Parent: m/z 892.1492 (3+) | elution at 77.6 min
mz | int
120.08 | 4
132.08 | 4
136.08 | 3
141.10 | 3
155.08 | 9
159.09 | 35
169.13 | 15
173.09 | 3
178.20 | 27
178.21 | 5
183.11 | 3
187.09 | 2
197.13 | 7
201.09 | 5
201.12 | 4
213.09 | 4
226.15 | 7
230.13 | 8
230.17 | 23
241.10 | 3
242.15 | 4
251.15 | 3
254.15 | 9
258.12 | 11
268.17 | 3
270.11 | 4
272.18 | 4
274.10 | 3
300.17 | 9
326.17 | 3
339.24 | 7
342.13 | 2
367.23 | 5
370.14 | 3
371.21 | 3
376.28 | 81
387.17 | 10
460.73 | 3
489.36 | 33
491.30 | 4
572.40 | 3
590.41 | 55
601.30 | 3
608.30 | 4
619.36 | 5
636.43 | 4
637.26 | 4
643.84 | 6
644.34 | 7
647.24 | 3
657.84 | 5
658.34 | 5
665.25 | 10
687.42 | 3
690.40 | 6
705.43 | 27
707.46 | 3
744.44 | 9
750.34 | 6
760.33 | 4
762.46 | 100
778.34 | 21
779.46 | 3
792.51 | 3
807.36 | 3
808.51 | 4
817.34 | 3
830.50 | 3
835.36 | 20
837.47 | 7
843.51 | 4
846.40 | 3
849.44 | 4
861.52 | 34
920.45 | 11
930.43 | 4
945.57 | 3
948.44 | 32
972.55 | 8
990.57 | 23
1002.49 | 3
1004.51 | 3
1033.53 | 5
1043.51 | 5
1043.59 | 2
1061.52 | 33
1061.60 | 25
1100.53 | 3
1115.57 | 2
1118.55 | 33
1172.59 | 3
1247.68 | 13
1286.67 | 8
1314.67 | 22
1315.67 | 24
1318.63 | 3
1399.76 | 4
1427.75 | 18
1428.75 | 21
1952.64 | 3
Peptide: GPDEEHLGILGPVIWAEVGDTIK(+229.16) (confident)
PTMs: a TMT 6/10/11-plex tag on K23
Elemental formula: C119[13C]4H193N28[15N]O37
Error: +1.5 ppm
Share of listed intensity explained: 84%
Backbone bonds with an ion: 19 of 22
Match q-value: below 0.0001
From protein: Ceruloplasmin (Cp, Q61147)
Explained peaks: 155.08 -> b(2), 159.09 -> imm. W, 169.13 -> int(PV-CO), 173.09 -> int(AE-CO), 197.13 -> int(PV), 201.09 -> int(AE), 213.09 -> int(PD), 230.13 -> int(WA-CO), 230.17 -> intact tag, 251.15 -> int(HL), 254.15 -> int(GPV), 258.12 -> int(WA), 268.17 -> int(LGP), 270.11 -> b(3), 272.18 -> int(IW-CO), 274.10 -> int(GDT), 300.17 -> int(IW), 342.13 -> int(PDE), 367.23 -> int(LGPV), 371.21 -> int(IWA), 376.28 -> y(1), 387.17 -> int(WAE), 489.36 -> y(2), 572.40 -> y(3)-H2O, 590.41 -> y(3), 608.30 -> b(12)^2, 637.26 -> a(6), 647.24 -> b(6)-H2O, 657.84 -> b(13)^2, 658.34 -> b(13)^2 isotope, 665.25 -> b(6), 687.42 -> y(4)-H2O, 705.43 -> y(4), 744.44 -> y(5)-H2O, 750.34 -> a(7), 760.33 -> b(7)-H2O, 762.46 -> y(5), 778.34 -> b(7), 807.36 -> a(8), 817.34 -> b(8)-H2O, 835.36 -> b(8), 843.51 -> y(6)-H2O, 861.52 -> y(6), 920.45 -> a(9), 930.43 -> b(9)-H2O, 948.44 -> b(9), 972.55 -> y(7)-H2O, 990.57 -> y(7), 1033.53 -> a(10), 1043.51 -> b(10)-H2O, 1043.59 -> y(8)-H2O, 1061.52 -> b(10), 1061.60 -> y(8), 1100.53 -> b(11)-H2O, 1118.55 -> b(11), 1247.68 -> y(9), 1286.67 -> a(13), 1314.67 -> b(13), 1315.67 -> b(13) isotope, 1399.76 -> a(14), 1427.75 -> b(14), 1428.75 -> b(14) isotope

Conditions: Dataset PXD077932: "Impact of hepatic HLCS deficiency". The sample material stems from Mus musculus. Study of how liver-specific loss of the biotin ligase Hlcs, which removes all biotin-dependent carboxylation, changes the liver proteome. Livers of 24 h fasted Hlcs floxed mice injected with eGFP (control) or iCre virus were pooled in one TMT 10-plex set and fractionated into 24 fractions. Recorded for this sample: run type: fraction series; material: liver; genotype: Hlcs floxed; time: 24 h fasted; tmt mix: eGFP-injected control and iCre-injected Hlcs liver knockout; fraction: 13. Peptides were generated by digestion with trypsin. Instrument = Orbitrap Fusion Lumos; fragmentation = HCD.